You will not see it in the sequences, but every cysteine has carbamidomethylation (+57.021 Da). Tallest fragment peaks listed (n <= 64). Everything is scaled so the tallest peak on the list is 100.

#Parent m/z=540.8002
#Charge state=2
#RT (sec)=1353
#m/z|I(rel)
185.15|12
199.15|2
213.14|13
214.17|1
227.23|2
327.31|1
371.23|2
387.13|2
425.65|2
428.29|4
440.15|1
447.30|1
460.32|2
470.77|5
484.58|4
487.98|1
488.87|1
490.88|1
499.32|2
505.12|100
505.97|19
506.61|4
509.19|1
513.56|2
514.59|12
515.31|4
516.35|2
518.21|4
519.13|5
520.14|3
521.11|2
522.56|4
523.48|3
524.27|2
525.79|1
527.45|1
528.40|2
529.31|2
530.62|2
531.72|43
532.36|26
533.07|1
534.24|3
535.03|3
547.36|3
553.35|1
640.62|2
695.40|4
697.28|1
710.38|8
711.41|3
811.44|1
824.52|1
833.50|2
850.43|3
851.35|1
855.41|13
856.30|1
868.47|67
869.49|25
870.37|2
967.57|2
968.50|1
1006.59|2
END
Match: LVGTYSEIAK (0.99)
Modified residues: none; Intensity explained: 40%; Backbone bonds with an ion: 3 of 9; Observed mass: 1079.586 Da; Order taken from the database: L1-V2, G3-T4, S6-K10
Fragment matches: y8 = 868.47, prec-H2O++ = 531.72, y8 M+1 = 869.49, b2 = 213.14, a2 = 185.15, y6 = 710.38, b5 = 534.24, y5 = 547.36, y8-H2O = 850.43, y6 M+1 = 711.41, b4 = 371.23, y8-H2O M+1 = 851.35

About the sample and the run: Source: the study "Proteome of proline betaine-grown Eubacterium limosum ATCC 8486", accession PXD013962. The sample derives from Eubacterium limosum. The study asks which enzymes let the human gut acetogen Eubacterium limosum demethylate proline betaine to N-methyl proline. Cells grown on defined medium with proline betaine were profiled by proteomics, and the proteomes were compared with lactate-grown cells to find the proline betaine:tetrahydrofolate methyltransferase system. The sample: strain: ATCC 8486; material: cells; medium: defined medium with 50 mM proline betaine; treatment: growth substrate proline betaine. Digestion was done with trypsin. Tandem mass spectra were obtained on Orbitrap Fusion. Low-resolution MS/MS; allow 0.5 m/z on fragment masses.